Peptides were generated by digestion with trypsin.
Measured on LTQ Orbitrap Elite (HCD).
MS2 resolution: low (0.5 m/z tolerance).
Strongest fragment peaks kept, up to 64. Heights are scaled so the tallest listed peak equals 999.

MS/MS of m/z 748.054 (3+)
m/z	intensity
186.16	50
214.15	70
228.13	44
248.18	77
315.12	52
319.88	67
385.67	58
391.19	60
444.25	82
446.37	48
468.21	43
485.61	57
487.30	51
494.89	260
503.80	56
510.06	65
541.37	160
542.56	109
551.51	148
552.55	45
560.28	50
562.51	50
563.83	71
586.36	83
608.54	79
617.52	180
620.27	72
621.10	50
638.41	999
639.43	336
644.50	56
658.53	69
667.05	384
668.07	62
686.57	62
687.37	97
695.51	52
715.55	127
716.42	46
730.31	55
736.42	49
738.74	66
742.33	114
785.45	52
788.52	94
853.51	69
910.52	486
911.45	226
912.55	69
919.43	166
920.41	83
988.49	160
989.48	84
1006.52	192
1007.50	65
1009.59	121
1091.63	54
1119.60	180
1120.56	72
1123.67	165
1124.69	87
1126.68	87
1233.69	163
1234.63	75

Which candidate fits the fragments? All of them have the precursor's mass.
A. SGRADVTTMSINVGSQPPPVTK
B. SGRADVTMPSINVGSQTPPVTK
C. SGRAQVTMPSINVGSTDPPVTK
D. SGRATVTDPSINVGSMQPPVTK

Which one? A, SGRADVTTMSINVGSQPPPVTK. b and y ions that find a matching peak: 25 for A, 11 for B, 4 for C and 6 for D.

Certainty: 99%
Assignments: 248.18 (y2) | 319.88 (y6^2) | 444.25 (y4) | 487.30 (b5) | 494.89 (b10-18^2) | 503.80 (b10^2) | 541.37 (y5) | 551.51 (b11-18^2) | 560.28 (b11^2) | 562.51 (y11^2) | 586.36 (b6) | 617.52 (b12^2) | 638.41 (y6) | 639.43 (y6 iso1) | 667.05 (b13^2) | 687.37 (b7) | 695.51 (b14^2) | 742.33 (prec-18^3) | 788.52 (b8) | 853.51 (y8) | 910.52 (y9) | 911.45 (y9 iso1) | 919.43 (b9) | 920.41 (b9 iso1) | 988.49 (b10-18) | 1006.52 (b10) | 1007.50 (b10 iso1) | 1009.59 (y10) | 1119.60 (b11) | 1120.56 (b11 iso1) | 1123.67 (y11) | 1124.69 (y11 iso1) | 1233.69 (b12) | 1234.63 (b12 iso1)